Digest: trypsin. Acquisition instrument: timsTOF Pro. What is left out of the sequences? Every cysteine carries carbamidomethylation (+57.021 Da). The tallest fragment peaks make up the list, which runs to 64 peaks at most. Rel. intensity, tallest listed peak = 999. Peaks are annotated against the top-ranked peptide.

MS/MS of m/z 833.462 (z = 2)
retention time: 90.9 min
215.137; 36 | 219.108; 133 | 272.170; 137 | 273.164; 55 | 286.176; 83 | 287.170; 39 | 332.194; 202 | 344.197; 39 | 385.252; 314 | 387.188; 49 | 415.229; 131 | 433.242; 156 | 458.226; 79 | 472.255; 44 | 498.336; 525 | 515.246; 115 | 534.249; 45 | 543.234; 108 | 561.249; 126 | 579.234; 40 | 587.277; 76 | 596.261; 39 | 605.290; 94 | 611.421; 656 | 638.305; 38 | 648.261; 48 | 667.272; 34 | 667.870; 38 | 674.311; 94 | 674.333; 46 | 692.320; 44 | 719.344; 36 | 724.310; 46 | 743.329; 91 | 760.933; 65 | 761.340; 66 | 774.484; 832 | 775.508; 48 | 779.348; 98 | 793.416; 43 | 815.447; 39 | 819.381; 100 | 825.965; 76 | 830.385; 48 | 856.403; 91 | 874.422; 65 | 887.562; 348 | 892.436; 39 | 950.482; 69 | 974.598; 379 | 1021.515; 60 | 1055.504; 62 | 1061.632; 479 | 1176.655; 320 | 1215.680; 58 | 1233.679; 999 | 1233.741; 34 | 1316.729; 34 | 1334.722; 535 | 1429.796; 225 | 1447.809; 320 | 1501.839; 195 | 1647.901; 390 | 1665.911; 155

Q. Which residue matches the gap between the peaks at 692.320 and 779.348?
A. The difference is 87.028, which corresponds to serine (S), residue mass 87.032.

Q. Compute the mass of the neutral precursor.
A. Evaluating 2 × (m/z − 1.00728) gives 1664.909 Da.

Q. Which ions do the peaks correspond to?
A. 215.137 internal-LT, 219.108 b2, 272.170 y2, 286.176 internal-ALT, 332.194 b3, 385.252 y3, 387.188 internal-LTGD, 415.229 b4-18, 433.242 b4, 472.255 b5-18, 498.336 y4, 587.277 b6-18, 605.290 b6, 611.421 y5, 667.870 y12^2+, 674.311 b7-18, 692.320 b7, 761.340 b8-18, 774.484 y6, 779.348 b8, 874.422 b9-18, 887.562 y7, 892.436 b9, 974.598 y8, 1055.504 b10, 1061.632 y9, 1176.655 y10, 1233.679 y11, 1334.722 y12, 1429.796 y13-18, 1447.809 y13, 1665.911 p

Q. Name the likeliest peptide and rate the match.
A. FALTGDSSLYILLPR
P(correct): 0.99
Runners-up: none in contention